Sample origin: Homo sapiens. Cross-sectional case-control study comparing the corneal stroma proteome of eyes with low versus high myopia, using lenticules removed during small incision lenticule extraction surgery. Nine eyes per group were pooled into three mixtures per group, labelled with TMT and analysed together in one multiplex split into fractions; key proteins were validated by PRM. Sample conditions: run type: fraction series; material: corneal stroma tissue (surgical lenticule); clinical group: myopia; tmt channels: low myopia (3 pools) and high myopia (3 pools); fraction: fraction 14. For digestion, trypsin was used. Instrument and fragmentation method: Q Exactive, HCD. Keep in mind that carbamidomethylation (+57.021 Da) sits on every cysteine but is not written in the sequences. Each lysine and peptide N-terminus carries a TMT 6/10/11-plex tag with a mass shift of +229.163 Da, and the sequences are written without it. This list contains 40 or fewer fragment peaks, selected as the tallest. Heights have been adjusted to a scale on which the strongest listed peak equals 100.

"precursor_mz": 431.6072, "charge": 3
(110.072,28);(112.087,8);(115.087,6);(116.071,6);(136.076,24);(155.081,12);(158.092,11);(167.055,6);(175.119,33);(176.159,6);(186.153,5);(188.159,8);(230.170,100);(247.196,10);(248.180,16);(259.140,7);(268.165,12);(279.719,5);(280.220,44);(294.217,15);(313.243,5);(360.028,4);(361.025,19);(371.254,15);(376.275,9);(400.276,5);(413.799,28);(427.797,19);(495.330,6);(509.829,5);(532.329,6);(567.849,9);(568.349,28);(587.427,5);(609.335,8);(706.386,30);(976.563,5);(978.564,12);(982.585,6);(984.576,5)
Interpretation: KPGIYTR
Probability: 99%
Mods: only the fixed ones; Precursor mass error: -1.6 ppm; Matched intensity: 49%; Measured neutral mass: 1291.800 Da; Residues the ladder does not order: Y5-T6
Matched peaks:
m/z 112.087: imm(R-NH3)
m/z 136.076: imm(Y)
m/z 158.092: y1-NH3
m/z 175.119: y1
m/z 230.170: intact tag
m/z 259.140: y2-NH3
m/z 268.165: PGI internal
m/z 294.217: b1 2+
m/z 371.254: b3 2+
m/z 427.797: b4 2+
m/z 587.427: b1
m/z 609.335: y5
m/z 706.386: y6